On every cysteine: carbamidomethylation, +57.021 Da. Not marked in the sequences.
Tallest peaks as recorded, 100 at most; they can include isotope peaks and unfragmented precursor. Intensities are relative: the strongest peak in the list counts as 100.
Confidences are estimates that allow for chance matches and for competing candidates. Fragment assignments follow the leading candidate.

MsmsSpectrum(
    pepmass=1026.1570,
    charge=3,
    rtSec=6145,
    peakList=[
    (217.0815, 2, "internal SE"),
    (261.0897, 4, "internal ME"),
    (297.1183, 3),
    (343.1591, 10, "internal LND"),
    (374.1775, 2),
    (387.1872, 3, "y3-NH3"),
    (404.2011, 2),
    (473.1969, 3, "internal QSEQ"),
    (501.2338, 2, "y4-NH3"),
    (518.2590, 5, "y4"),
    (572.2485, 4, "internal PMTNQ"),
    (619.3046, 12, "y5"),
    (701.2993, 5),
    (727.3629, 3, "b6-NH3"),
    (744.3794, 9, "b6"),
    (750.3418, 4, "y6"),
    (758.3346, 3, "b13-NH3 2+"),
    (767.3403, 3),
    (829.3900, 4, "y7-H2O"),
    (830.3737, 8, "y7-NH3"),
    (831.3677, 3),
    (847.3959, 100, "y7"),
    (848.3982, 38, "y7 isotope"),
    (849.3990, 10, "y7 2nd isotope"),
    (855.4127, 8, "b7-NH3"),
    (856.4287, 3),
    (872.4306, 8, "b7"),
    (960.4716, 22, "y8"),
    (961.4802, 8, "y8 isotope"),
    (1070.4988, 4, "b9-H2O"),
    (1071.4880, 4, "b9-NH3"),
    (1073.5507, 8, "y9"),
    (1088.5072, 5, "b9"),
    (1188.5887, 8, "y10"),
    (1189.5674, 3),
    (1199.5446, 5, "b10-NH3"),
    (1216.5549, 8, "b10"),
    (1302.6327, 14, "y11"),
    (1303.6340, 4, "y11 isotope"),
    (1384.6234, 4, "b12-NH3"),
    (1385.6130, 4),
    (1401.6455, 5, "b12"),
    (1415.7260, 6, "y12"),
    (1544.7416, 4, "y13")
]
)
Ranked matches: {"QFAHFLQSEQGQMELNDLLPMTNQEK": "very strong"}
Calculated mass: 3075.4430 Da | Precursor mass error: +2.0 ppm | Intensity explained: 93% | Cleavages seen: 15 of 25 | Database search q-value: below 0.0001 | Protein match: Endonuclease MutS2 (mutS2, A0AAX1K237) | Position in protein: 17-42 | Species: Streptococcus mutans

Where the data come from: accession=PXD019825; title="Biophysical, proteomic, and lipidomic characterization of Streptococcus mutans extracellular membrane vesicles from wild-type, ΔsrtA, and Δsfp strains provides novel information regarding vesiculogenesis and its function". Sampled organism(s): Streptococcus mutans serotype C. Experimental condition: material: cytoplasmic membrane; medium: Terleckyj defined medium; genotype: sfp deletion. Protein digestion was performed with trypsin. Acquisition was done on Q Exactive HF.